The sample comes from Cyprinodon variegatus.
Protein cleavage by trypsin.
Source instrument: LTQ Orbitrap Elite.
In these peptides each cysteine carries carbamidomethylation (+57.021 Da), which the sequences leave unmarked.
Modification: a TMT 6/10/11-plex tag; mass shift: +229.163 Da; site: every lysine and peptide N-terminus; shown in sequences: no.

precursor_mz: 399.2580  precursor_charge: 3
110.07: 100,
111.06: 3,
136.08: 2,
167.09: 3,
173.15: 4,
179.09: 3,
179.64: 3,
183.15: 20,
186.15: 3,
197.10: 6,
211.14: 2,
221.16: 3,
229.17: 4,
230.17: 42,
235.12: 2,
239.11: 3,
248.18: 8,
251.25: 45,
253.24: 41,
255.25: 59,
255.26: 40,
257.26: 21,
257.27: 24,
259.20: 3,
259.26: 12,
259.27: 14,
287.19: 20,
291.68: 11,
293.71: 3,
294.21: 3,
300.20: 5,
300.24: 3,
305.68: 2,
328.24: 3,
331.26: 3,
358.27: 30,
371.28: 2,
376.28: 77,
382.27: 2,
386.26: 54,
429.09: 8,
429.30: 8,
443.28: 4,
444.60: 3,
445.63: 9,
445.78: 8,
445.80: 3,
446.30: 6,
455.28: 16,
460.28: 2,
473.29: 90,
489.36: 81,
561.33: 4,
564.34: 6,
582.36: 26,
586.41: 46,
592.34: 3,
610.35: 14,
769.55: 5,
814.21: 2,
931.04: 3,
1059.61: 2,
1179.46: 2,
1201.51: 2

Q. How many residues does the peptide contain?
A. 7 residues long.

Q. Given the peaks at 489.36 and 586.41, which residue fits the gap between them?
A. It works out to 97.05, which fits proline (P) (residue mass 97.05).

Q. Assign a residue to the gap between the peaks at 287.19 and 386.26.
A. The spacing of 99.07 matches valine (V), whose residue mass is 99.07.

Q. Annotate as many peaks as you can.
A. 110.07: Imm-H, 183.15: internal PL-CO, 211.14: internal PL, 230.17: cleaved tag, 235.12: internal HP, 259.20: a1, 287.19: b1, 293.71: y3 2+, 305.68: b4 2+, 358.27: a2, 376.28: y1, 386.26: b2, 473.29: b3, 489.36: y2, 582.36: a4, 586.41: y3, 592.34: b4-H2O, 610.35: b4

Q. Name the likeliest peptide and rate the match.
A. GVSHPLK
Confidence: 99%